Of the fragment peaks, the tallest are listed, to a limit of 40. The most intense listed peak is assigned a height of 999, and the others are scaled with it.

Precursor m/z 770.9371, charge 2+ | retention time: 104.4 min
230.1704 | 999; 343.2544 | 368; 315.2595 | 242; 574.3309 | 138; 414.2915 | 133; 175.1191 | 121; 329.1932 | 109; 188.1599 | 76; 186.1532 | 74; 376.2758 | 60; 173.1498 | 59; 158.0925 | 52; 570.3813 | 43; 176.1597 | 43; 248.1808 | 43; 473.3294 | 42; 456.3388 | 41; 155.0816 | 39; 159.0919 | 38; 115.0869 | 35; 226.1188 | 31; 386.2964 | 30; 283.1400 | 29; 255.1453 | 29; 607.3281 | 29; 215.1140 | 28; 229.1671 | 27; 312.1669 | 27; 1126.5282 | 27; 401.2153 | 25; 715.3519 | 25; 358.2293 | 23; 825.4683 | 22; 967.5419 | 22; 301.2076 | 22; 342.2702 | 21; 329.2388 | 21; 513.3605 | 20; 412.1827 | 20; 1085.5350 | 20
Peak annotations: y(1) at 175.1191, y(6) at 574.3309, y(12) at 1085.5350, b(1) at 343.2544, b(2) at 456.3388, b(3) at 513.3605, b(4) at 570.3813, b(8) at 967.5419, y(1)-NH3 at 158.0925, y(2)-NH3 at 215.1140, a(1) at 315.2595, internal-GPQ at 283.1400, intact tag at 230.1704
Proposed sequence: [+229.1629]-IIGGPQGDAGLTGR, fairly confident
Precursor error: +1.6 ppm; Matched intensity: 65%; Termini: one end was not made by the enzyme; Order not fixed by the main ion series: P5-D8, A9-G13

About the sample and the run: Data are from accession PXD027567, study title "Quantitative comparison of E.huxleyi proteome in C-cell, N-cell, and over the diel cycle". Taxonomy: Emiliania huxleyi. Digestion enzyme: trypsin. MS/MS on Q Exactive HF, fragmentation by HCD.